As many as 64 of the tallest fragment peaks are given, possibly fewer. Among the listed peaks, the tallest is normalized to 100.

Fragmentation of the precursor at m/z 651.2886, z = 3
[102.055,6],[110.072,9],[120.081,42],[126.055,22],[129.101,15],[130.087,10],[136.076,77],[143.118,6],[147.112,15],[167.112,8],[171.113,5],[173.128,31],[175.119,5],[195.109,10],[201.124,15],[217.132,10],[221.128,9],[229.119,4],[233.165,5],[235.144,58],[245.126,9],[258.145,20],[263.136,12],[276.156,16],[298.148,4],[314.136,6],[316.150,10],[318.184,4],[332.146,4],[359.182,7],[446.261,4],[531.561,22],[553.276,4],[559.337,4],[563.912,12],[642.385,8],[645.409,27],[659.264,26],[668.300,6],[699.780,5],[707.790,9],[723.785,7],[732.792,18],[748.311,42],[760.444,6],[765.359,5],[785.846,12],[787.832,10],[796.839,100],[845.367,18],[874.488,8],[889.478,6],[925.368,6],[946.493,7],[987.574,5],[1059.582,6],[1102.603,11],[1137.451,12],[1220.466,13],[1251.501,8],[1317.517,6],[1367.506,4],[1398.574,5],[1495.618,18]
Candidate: YVPPPFNPDMFSFDEK and a sodium ion in place of a proton (+21.982 Da), position not fixed by the fragments
P(correct): 90%
Taxon: Gallus gallus
Interpreted peaks: y1 at 147.112; y2 at 276.156; y7 at 925.368; y9 at 1137.451; y10 at 1251.501; y11 at 1398.574; y11²⁺ at 699.780; y12 at 1495.618; y12²⁺ at 748.311; y13²⁺ at 796.839; y13³⁺ at 531.561; y14²⁺ at 845.367; y14³⁺ at 563.912; b2 at 263.136; y1-H2O at 129.101; y1-NH3 at 130.087; y2-H2O at 258.145; y13-H2O²⁺ at 787.832; b2-H2O at 245.126; a2 at 235.144; internal PPPFN at 553.276; internal PPFNPD at 668.300; imm(E) at 102.055; imm(F) at 120.081; imm(Y) at 136.076

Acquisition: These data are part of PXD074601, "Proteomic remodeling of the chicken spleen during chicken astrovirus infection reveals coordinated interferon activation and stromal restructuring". The sample was prepared from Gallus gallus. Sample details: strain: specific-pathogen-free White Leghorn; material: spleen; time: 4 days post-infection. Proteolysis: trypsin. Spectra were acquired on Q Exactive.